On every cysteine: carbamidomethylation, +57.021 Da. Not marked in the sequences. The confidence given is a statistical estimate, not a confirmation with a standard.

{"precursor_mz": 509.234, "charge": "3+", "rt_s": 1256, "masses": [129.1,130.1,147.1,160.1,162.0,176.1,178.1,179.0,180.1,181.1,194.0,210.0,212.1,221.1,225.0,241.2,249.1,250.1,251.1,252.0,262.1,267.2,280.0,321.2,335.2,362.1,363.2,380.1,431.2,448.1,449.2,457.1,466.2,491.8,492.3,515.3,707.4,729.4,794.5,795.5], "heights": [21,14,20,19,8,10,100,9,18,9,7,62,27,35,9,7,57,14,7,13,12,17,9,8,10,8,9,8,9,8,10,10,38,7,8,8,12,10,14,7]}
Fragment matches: 129.1 y1-H2O | 147.1 y1 | 249.1 b2-H2O | 262.1 y2 | 267.2 b2 | 362.1 b3-H2O | 363.2 y3 | 380.1 b3 | 449.2 b4-H2O | 466.2 y8++ | 492.3 y4 | 707.4 y6
Possible peptides: {"EHLSQHSSQETDK": 0.99}
Elemental formula: C61H96N20O26 | Theoretical neutral mass: 1524.6805 Da | Measured neutral mass: 1524.680 Da | Order not fixed by the main ion series: E1-H2, S4-Q5, H6-S7, S8-Q9

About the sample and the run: The proteins had been digested by trypsin. Fragmentation by HCD. The fragment scans are low resolution (about ±0.5 m/z).